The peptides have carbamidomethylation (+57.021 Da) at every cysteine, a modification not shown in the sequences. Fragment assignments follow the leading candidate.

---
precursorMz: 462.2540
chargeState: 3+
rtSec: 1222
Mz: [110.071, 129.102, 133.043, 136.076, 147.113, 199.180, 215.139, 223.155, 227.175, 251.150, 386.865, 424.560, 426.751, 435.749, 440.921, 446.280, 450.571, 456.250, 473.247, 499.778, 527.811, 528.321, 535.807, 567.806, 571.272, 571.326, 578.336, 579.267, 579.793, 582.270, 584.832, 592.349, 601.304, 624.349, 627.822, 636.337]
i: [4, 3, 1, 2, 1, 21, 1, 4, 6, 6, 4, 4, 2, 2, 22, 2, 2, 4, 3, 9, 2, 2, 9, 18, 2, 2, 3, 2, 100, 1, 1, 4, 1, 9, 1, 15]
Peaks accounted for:
473.247: y5
601.304: y6
435.749: y8(2+)
499.778: y9(2+)
579.793: y10(2+)
386.865: y10(3+)
636.337: y11(2+)
424.560: y11(3+)
227.175: b2
627.822: y11-NH3(2+)
199.180: a2
456.250: p-H2O(3+)
133.043: imm. C(cam)
Assignment: LICQRLQGGSPR 0.99
Formula: C57H101N21O17S; Mass error: -0.2 ppm; Bond coverage: 6 of 11; Measured neutral mass: 1383.740 Da; Order not shown by the fragments: R5-L6, G8-R12

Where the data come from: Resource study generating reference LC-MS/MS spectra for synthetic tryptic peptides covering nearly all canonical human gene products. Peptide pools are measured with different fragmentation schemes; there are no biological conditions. Method used for fragmentation: HCD. These are synthetic peptides, not a digest.